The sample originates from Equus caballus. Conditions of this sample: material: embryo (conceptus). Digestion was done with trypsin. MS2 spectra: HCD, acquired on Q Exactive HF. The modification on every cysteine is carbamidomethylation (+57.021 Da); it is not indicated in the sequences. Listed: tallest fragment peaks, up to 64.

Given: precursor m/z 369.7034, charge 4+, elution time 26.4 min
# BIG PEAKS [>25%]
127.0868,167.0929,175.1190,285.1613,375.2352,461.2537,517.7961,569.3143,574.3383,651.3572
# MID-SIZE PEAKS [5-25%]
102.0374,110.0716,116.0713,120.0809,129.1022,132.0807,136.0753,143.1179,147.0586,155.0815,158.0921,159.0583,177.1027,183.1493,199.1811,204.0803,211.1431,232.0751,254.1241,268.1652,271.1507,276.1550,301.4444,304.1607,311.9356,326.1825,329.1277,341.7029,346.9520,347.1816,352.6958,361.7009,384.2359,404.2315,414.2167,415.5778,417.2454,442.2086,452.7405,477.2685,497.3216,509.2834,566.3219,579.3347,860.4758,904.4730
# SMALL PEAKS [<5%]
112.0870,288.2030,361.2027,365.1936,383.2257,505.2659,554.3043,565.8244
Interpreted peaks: {"175.1190": "y1 +R", "304.1607": "y2 +E", "417.2454": "y3 +L", "554.3043": "y4 +H", "651.3572": "y5 +P", "326.1825": "y5^2", "404.2315": "y6^2 +R", "461.2537": "y7^2 +N", "517.7961": "y8^2 +I", "574.3383": "y9^2 +L", "383.2257": "y9^3", "415.5778": "y10^3 +P", "311.9356": "y10^4", "232.0751": "b2 +[Carbamyl]-MG", "329.1277": "b3 +P", "442.2086": "b4 +L", "158.0921": "y1-NH3", "509.2834": "y8-NH3^2", "565.8244": "y9-NH3^2", "904.4730": "b8-H2O", "452.7405": "b8-H2O^2", "147.0586": "a1", "204.0803": "a2", "414.2167": "a4", "127.0868": "int GP-CO", "155.0815": "int GP", "183.1493": "int PL-CO", "211.1431": "int PL", "268.1652": "int GPL", "271.1507": "int NR", "384.2359": "int INR", "497.3216": "int LINR", "505.2659": "int NRPH", "110.0716": "H immonium", "112.0870": "R-NH3 immonium", "566.3219": "y9-NH3^2+i"}
Best hit: [Carbamyl]-MGPLINRPHLER (very likely)
PTMs: carbamylation on the N-terminus
Calculated monoisotopic mass: 1474.7827 Da
Error: +1.2 ppm
Matched intensity: 65%
Bonds covered: 10 of 11
Measured neutral mass: 1474.784 Da
Residues the ladder does not order: M1-G2